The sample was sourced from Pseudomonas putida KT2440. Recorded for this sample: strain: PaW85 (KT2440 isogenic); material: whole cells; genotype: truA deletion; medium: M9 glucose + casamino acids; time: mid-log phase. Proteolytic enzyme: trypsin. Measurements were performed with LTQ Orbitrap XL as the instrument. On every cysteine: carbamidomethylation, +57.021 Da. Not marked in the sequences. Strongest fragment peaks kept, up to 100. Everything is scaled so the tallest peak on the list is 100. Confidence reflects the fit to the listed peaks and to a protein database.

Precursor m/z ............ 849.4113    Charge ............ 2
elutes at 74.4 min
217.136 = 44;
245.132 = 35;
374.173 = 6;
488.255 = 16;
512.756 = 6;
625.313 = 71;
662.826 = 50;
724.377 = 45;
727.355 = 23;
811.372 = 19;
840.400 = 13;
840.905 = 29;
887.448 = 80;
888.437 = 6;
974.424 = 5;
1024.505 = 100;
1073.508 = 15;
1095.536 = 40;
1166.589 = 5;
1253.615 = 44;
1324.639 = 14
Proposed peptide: MLEASAAHYVHNAQR [very strong, 99%]
Explained intensity: 99%; Bond coverage: 10 of 14; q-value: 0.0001; Protein match: Gamma carbonic anhydrase family protein (PP_1454, Q88MW4); Location: 150-164
Peak assignments: 1024.505 y8; 887.448 y7; 625.313 y5; 662.826 y12²⁺; 724.377 y6; 1253.615 y11; 217.136 a2; 1095.536 y9; 245.132 b2; 840.905 parent-NH3²⁺; 727.355 y13²⁺; 811.372 b8; 488.255 y4; 1073.508 b10; 1324.639 y12; 840.400 parent-H2O²⁺; 374.173 b3; 512.756 y8²⁺; 1166.589 y10; 974.424 b9